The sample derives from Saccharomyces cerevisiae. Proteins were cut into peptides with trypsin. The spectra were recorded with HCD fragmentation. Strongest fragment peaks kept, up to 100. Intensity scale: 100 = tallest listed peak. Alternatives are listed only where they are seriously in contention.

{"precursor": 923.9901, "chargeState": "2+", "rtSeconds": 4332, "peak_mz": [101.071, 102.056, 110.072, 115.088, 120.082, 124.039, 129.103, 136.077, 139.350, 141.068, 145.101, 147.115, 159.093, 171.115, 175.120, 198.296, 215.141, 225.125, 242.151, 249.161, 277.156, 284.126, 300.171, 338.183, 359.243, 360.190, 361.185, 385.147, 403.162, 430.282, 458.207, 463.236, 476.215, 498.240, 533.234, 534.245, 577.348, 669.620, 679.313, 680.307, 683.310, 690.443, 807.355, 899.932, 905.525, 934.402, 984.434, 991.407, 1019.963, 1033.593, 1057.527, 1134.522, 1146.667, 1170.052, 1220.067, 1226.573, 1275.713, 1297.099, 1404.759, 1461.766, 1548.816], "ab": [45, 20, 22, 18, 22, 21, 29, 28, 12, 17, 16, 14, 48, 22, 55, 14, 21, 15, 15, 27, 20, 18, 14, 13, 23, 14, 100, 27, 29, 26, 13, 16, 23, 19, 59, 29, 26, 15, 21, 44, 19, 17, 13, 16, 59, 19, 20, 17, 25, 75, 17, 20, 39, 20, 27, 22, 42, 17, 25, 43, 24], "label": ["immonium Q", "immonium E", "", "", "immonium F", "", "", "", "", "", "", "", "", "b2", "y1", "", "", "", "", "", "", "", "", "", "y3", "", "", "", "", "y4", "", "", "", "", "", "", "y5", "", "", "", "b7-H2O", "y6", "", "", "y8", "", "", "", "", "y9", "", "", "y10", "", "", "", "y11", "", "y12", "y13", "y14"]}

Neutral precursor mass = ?
With 1.00728 as the proton mass, (m/z − 1.00728) × 2 = 1845.966 Da.

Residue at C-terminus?
R (arginine).

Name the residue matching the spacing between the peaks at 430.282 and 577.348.
Observed difference: 147.066. Matching residue: phenylalanine (F). Residue mass: 147.068.

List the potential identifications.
{"LGQSGEEIQTNLFAALR": "99%"}

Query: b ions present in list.
b2.

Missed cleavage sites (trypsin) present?
Count: 0.

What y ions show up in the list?
y1, y3, y4, y5, y6, y8, y9, y10, y11, y12, y13 and y14.

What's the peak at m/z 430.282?
m/z 430.282 is y4: the last 4 residues (AALR), charge 1+.